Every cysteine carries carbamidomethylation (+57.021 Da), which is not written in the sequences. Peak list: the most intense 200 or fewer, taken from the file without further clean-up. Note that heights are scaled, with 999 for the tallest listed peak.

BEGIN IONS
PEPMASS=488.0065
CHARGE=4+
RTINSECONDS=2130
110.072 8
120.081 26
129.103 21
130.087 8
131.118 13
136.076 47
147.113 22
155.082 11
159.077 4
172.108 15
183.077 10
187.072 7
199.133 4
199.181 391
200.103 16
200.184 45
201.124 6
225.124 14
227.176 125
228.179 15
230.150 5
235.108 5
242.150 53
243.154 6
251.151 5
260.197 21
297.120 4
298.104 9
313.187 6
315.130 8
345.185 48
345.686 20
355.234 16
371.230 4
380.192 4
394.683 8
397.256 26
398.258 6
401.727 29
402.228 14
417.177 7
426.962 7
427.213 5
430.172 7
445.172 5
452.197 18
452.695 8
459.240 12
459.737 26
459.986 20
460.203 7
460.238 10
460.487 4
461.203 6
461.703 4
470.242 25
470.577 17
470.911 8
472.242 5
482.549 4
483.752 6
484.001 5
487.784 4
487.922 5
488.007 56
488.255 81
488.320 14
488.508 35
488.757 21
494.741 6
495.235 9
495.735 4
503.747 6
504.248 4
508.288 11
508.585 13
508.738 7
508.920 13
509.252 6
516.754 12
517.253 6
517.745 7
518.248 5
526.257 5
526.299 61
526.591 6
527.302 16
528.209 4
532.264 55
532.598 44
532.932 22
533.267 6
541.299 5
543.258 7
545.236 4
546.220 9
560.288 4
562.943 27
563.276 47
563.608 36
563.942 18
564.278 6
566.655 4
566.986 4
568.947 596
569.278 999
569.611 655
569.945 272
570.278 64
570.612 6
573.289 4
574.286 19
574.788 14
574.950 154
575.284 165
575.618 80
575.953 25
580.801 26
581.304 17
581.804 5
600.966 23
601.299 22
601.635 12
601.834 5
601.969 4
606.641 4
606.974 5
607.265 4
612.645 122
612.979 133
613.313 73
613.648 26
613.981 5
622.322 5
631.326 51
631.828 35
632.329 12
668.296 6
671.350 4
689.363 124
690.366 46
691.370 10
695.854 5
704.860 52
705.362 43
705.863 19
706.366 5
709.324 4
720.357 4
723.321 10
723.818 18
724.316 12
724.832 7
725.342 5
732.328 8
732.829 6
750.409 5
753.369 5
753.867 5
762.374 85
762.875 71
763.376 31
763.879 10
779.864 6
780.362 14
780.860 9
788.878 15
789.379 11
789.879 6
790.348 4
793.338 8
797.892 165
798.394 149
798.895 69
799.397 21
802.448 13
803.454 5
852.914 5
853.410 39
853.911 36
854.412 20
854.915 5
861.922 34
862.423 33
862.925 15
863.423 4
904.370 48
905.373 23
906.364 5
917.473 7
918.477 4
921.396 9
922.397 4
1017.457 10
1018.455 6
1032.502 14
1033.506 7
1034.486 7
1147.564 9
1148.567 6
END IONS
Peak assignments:
* 199.18 = a2
* 797.89 = y13++
* 575.28 = y14+++ 13C
* 574.95 = y14+++
* 798.39 = y13++ 13C
* 612.98 = y15+++ 13C
* 227.18 = b2
* 689.36 = y5
* 612.65 = y15+++
* 762.37 = y12++
* 488.26 = parent++++ 13C
* 575.62 = y14+++ 13C2
* 613.31 = y15+++ 13C2
* 762.88 = y12++ 13C
* 798.90 = y13++ 13C2
* 526.30 = y4
* 488.01 = parent++++
* 532.26 = y13+++
* 242.15 = int IQ
* 704.86 = y11++
* 631.33 = y10++
* 345.19 = y5++
* 136.08 = Y immonium
* 690.37 = y5 13C
* 200.18 = a2 13C
* 532.60 = y13+++ 13C
* 705.36 = y11++ 13C
* 853.41 = y14-NH3++
* 853.91 = y14-NH3++ 13C
* 488.51 = parent++++ 13C2
* 631.83 = y10++ 13C
* 861.92 = y14++
* 862.42 = y14++ 13C
* 763.38 = y12++ 13C2
* 401.73 = y6++
* 613.65 = y15+++ 13C3
* 459.74 = y15++++
* 580.80 = y9++
* 120.08 = F immonium
* 397.26 = y3
* 575.95 = y14+++ 13C3
* 470.24 = y11+++
* 147.11 = y1
* 532.93 = y13+++ 13C2
* 488.76 = parent++++ 13C3
* 129.10 = y1-H2O
* 260.20 = y2
* 799.40 = y13++ 13C3
* 345.69 = y5++ 13C
* 459.99 = y15++++ 13C
* 854.41 = y14-NH3++ 13C2
* 705.86 = y11++ 13C2
* 574.29 = b10++
* 581.30 = y9++ 13C
* 470.58 = y11+++ 13C
* 355.23 = b3
* 527.30 = y4 13C
* 200.10 = int QA
* 862.93 = y14++ 13C2
* 228.18 = b2 13C
* 172.11 = int QA-CO
* 402.23 = y6++ 13C
* 574.79 = b10++ 13C
* 1032.50 = y8
* 802.45 = y6
* 508.59 = y12+++
* 508.92 = y12+++ 13C
* 632.33 = y10++ 13C2
* 459.24 = y7++
* 516.75 = y8++
* 508.29 = y4-H2O
* 460.24 = y15++++ 13C2
* 691.37 = y5 13C2
* 763.88 = y12++ 13C3
* 1147.56 = b10
* 315.13 = int QAD
* 110.07 = H immonium
* 130.09 = y1-NH3
* 470.91 = y11+++ 13C2
* 917.47 = y7
* 187.07 = int AD
* 543.26 = int IYEH
* 1033.51 = y8 13C
* 460.20 = int TKDD
* 430.17 = int YEH
* 313.19 = int IQA
* 243.15 = int IQ 13C
* 533.27 = y13+++ 13C3
* 509.25 = y12+++ 13C2
* 483.75 = parent-NH3++++
* 517.25 = y8++ 13C
* 398.26 = y3 13C
* 1148.57 = b10 13C
* 854.92 = y14-NH3++ 13C3
* 484.00 = parent-NH3++++ 13C
* 472.24 = int KDDI
* 852.91 = y14-H2O++
* 541.30 = b5
* 251.15 = int HI
* 753.87 = y12-H2O++ 13C
* 753.37 = y12-H2O++
* 581.80 = y9++ 13C2
* 230.15 = int TK
* 803.45 = y6 13C
* 695.85 = y11-H2O++
* 706.37 = y11++ 13C3
* 460.49 = y15++++ 13C3
* 918.48 = y7 13C
* 159.08 = int AD-CO
* 380.19 = int EHI
* 863.42 = y14++ 13C3
* 199.13 = y3++
Matches:
#1 IIQADFTKDDIYEHIK (high)
Mods: none
Theoretical neutral mass: 1947.9942 Da
Error: +1.4 ppm
Precursor neutral mass: 1947.997 Da
Order taken from the database: none

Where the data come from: Conditions of this sample: run type: standard. Frag. method: HCD. Sample: chemically synthesised peptides.